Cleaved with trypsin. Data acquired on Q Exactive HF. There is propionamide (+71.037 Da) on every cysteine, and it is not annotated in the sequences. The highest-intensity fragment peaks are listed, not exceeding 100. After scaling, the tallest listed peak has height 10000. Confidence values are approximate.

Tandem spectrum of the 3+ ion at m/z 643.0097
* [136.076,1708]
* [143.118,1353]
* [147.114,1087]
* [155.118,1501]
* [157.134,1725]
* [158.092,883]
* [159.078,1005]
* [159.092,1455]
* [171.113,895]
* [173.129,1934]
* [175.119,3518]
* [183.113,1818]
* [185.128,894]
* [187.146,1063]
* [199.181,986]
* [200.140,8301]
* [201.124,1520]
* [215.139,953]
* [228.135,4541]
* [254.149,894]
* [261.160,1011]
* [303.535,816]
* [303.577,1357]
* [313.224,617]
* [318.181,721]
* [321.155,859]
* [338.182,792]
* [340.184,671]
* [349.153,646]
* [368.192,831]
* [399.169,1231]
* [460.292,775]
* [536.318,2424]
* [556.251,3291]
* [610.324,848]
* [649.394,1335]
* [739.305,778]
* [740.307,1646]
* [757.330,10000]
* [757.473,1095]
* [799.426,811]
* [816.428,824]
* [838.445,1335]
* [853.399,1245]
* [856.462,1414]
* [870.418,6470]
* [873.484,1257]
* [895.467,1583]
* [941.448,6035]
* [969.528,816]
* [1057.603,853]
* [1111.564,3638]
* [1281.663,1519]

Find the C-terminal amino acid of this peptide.
R, that is, arginine.

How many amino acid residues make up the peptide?
18 residues long.

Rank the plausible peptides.
NLGTLFGLGLALNSSMYR [very strong, 99%]

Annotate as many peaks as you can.
175.119 y1; 338.182 y2; 556.251 y4; 757.330 y6; 870.418 y7; 941.448 y8; 1111.564 y10; 1281.663 y12; 228.135 b2; 873.484 b9; 1057.603 b11; 158.092 y1-NH3; 321.155 y2-NH3; 740.307 y6-NH3; 368.192 b4-H2O; 856.462 b9-NH3; 200.140 a2; 143.118 internal LG-CO; 157.134 internal LA-CO; 159.078 internal GT; 171.113 internal LG; 185.128 internal LA; 187.146 internal TL-CO; 215.139 internal TL; 261.160 internal LF; 318.181 internal LFG; 136.076 imm Y

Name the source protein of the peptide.
Glucose-6-phosphatase catalytic subunit 1 (G6PC1, Q29RU6), residues 264 to 281.

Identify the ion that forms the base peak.
mz=757.330; ion=y6; description=the last 6 residues (NSSMYR), charge 1+

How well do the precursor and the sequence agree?
Error in ppm: +2.0 (calculated m/z 643.0084).